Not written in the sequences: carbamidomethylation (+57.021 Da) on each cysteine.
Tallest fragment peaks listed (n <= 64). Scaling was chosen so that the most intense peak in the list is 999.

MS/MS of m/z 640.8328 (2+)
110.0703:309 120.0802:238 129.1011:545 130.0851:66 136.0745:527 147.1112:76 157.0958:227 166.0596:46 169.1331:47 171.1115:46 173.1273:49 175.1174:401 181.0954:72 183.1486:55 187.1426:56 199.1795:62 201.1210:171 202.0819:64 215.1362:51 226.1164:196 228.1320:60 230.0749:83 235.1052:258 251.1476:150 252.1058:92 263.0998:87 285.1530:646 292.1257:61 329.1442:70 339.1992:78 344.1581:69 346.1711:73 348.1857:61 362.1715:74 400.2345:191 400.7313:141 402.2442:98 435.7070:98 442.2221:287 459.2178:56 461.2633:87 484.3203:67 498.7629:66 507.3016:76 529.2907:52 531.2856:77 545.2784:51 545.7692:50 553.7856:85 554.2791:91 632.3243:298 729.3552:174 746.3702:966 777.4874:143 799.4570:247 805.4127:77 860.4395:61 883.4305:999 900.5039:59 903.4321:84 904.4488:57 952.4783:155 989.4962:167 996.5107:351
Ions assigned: {"y(1) +R": 175.1174, "y(3) +NI": 402.2442, "y(4) +E": 531.2856, "y(5) +T": 632.3243, "y(6) +N": 746.3702, "y(7) +H": 883.4305, "y(7)^2": 442.2221, "y(8) +I": 996.5107, "y(8)^2": 498.7629, "b(2) +GV": 157.0958, "b(3) +Q": 285.1530, "b(10)^2": 553.7856, "y(6)-17": 729.3552, "y(9)-17^2": 554.2791, "a(2)": 129.1011, "int(VQ)": 228.1320, "int(IH)": 251.1476, "int(HN)": 252.1058, "H immonium": 110.0703}
Top hit: GVQIHNTENIR, 0.99
Elemental formula: C53H89N19O18
Monoisotopic mass: 1279.6633 Da
Intensity explained: 56%
Precursor neutral mass: 1279.651 Da

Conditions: Derived from Homo sapiens. The experiment used HCD for fragmentation.